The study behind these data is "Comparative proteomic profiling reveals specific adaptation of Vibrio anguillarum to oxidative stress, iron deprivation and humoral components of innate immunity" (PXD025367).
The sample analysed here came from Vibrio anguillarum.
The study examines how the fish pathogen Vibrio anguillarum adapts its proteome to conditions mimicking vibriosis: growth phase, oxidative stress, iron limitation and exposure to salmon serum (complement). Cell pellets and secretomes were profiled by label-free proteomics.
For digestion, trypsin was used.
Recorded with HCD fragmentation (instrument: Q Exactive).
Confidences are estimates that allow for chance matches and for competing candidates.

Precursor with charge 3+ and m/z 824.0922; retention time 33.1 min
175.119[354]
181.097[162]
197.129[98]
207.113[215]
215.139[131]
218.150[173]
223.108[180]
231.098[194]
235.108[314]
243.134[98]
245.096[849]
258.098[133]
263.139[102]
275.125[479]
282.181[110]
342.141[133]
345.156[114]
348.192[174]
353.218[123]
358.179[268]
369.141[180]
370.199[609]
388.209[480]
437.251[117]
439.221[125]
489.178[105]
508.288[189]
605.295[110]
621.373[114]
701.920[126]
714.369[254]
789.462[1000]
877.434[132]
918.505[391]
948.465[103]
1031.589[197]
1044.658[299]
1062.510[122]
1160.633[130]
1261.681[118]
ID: HHIPTGAYANFTEIEPALAYVR (0.99)
Chemical formula: C114H168N30O32
Theoretical neutral mass: 2469.2441 Da
Bonds covered: 16 of 21
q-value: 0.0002
From protein: Phosphoribosylamine--glycine ligase (purD, A0AAW4ART4)
Location: 115-136
Neutral mass: 2469.255 Da
What each peak is: [(175.119, "y1"), (207.113, "internal-AY-CO"), (231.098, "internal-TE"), (235.108, "internal-AY"), (243.134, "b4^2+"), (263.139, "internal-YV"), (275.125, "b2"), (282.181, "internal-PAL"), (348.192, "internal-LAY"), (353.218, "internal-PALA"), (370.199, "b3-H2O"), (388.209, "b3"), (437.251, "y3"), (439.221, "b8^2+"), (508.288, "y4"), (605.295, "b11^2+"), (621.373, "y5"), (714.369, "b7"), (789.462, "y7"), (877.434, "b8"), (918.505, "y8"), (948.465, "b9"), (1031.589, "y9"), (1062.510, "b10"), (1160.633, "y10"), (1261.681, "y11")]